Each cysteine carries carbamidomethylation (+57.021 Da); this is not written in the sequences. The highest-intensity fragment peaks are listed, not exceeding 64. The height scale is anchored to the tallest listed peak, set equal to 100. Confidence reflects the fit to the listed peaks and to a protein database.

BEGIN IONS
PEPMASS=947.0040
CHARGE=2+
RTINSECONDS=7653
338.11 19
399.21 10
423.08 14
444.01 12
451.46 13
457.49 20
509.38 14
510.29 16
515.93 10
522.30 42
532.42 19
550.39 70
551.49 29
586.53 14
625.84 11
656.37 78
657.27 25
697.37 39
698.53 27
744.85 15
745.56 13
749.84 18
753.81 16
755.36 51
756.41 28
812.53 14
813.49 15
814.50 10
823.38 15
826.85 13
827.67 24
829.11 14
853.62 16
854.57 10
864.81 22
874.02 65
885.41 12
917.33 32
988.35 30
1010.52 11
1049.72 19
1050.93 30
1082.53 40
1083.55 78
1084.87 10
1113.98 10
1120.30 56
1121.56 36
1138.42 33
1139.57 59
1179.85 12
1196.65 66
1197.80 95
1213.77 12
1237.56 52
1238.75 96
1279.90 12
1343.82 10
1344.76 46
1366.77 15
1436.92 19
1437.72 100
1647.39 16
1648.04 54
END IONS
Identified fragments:
656.37,y(6)
755.36,y(7) +V
1082.53,y(10) +PTE
1196.65,y(11) +N
1343.82,y(12) +F
826.85,y(15)++ +PLV
338.11,b(3) +[Gln->pyro-Glu]-QEP
550.39,b(5) +LV
697.37,b(6) +F
1138.42,b(10)
1237.56,b(11) +V
510.29,y(5)-H2O
522.30,a(5)
551.49,b(5) M+1
657.27,y(6) M+1
756.41,y(7) M+1
Likeliest peptide: [Gln->pyro-Glu]-QEPLVFNPTEVKAPLVE
Match confidence: high, 99%
Alternative assignments: n/a
Modified residues: cyclisation to pyroglutamate on the N-terminus
Chemical formula: C88H137N19O27
Error: +0.2 ppm
Share of listed intensity explained: 32%
Bond coverage: 7 of 16
Order not shown by the fragments: Q1-E2, L4-V5, P8-E10, K12-E17

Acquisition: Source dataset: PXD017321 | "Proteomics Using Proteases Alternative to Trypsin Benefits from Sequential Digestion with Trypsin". The origin of the sample is Schizosaccharomyces pombe OY26. Conditions of this sample: strain: oy26; material: whole cell lysate; extract: in-gel digest with GluC. Proteins were digested with Glu-C. Which instrument and fragmentation? LTQ Orbitrap Elite and CID. The fragment scans are low resolution (about ±0.5 m/z).